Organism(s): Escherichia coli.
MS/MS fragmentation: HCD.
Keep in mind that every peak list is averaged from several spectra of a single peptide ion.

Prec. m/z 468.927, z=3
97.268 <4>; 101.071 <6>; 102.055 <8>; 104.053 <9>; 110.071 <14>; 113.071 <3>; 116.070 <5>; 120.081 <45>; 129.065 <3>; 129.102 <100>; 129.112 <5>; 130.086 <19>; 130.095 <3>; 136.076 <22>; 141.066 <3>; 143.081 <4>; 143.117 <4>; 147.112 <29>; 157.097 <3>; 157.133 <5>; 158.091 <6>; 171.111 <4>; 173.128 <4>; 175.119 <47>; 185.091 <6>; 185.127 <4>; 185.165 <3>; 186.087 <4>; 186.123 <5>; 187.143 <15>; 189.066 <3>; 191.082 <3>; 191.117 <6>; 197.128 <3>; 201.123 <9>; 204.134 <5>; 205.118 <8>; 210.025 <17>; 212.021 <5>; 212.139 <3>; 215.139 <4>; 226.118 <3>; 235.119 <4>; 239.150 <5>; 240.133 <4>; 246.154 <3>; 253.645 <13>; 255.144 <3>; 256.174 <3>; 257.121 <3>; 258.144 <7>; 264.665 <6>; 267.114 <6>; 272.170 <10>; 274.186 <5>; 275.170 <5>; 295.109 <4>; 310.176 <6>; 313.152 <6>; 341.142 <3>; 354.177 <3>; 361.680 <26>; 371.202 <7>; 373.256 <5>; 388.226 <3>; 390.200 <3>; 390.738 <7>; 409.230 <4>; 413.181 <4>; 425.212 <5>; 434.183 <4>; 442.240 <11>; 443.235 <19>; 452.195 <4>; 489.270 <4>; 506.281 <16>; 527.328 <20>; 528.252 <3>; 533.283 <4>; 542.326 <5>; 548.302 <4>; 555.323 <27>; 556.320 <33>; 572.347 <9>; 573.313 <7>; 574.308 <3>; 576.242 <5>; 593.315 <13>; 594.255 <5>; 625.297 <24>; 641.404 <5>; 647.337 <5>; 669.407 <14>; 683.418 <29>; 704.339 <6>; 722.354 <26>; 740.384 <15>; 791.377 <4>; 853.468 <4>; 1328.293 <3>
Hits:
1. VRDALKPPSMYK - confident, 99%
Modifications: none | Theoretical neutral mass: 1403.7595 Da | Bond coverage: 9 of 11 | Organism: Escherichia coli | Order not shown by the fragments: V1-R2, S9-M10
Peak identities:
M immonium 104.053
b2-17^2+ 120.081
y1-18 129.102
R immonium 129.112
y1-17 130.086
Y immonium 136.076
y1 147.112
b2-17 239.150
b2 256.174
y2 310.176
y5^2+ 313.152
b3-17 354.177
y6^2+ 361.680
b3 371.202
b7^2+ 390.738
int(PPSM) 413.181
b4-17 425.212
b4 442.240
a5 527.328
y4 528.252
b10^2+ 548.302
b5 555.323
int(PPSMY) 576.242
y5 625.297
b6 683.418
y6-18 704.339
y6 722.354